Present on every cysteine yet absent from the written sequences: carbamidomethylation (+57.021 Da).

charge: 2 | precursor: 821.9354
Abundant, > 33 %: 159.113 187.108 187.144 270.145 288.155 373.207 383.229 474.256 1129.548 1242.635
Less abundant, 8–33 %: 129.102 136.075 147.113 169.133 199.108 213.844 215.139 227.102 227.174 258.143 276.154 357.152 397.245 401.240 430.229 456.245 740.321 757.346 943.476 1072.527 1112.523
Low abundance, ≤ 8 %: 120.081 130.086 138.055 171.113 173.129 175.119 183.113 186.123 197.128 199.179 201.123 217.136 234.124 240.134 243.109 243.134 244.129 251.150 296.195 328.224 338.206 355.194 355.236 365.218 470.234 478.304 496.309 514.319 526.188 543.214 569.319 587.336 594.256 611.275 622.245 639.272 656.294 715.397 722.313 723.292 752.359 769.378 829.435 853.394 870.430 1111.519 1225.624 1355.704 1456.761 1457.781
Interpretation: SVTLLGENNQITPEK 99%
Monoisotopic mass: 1641.8574 Da
Error: -0.7 ppm
Explained intensity: 82%
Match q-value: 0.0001
Measured neutral mass: 1641.856 Da
Fragment ions: 129.102 y1-H2O | 130.086 y1-NH3 | 147.113 y1 | 159.113 a2 | 171.113 internal LG | 173.129 internal VT-CO | 183.113 internal VT-H2O | 187.108 b2 | 187.144 internal TL-CO | 197.128 internal TL-H2O | 199.108 internal TP | 199.179 internal LL-CO | 201.123 internal VT | 215.139 internal TL | 227.102 internal PE | 227.174 internal LL | 243.109 internal NQ | 258.143 y2-H2O | 270.145 b3-H2O | 276.154 y2 | 288.155 b3 | 328.224 internal TLL | 355.194 y3-H2O | 357.152 internal NNQ | 373.207 y3 | 383.229 b4-H2O | 401.240 b4 | 456.245 y4-H2O | 470.234 internal NNQI | 474.256 y4 | 496.309 b5-H2O | 514.319 b5 | 587.336 y5 | 715.397 y6 | 829.435 y7 | 943.476 y8 | 1072.527 y9 | 1112.523 y10-NH3 | 1129.548 y10 | 1242.635 y11 | 1355.704 y12 | 1456.761 y13

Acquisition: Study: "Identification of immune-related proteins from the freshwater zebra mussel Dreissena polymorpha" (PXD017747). Species of origin: Dreissena polymorpha. Proteins were subjected to digestion with trypsin. The peptides were measured on Q Exactive HF.